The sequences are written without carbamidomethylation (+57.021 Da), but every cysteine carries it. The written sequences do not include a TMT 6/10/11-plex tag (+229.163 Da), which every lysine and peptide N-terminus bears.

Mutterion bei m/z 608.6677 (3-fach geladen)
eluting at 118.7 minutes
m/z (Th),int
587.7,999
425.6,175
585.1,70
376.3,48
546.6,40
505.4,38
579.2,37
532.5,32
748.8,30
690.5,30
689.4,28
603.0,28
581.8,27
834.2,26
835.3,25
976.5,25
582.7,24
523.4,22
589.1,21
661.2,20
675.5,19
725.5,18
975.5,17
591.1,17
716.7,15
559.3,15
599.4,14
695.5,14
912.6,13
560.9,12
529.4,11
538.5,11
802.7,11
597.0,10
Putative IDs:
1) KFDIEAWM(ox)PGR, 50%
2) TEEACRTRSQK, 5%
3) none of these, 45%
More than one sequence is compatible with the scan.
Marked peaks (top candidate):
| m/z | ion |
|---|---|
| 425.6 | b3²⁺ |
| 546.6 | b5²⁺ |
| 581.8 | b6²⁺ |
| 587.7 | b1 |

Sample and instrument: Source organism: Homo sapiens. Sample conditions: run type: fraction series; strain: Jurkat; material: cells; health: T-cell acute lymphoblastic leukemia cell line; time: 4 hours; tmt channels: vehicle (DMSO) x3, ALV1 1 µM, ALV2 1 µM; fraction: 15. Proteins were proteolysed with trypsin. For these measurements the instrument was Orbitrap Fusion Lumos and fragmentation was done by CID. Fragment masses are of low resolution, good to about 0.5 m/z.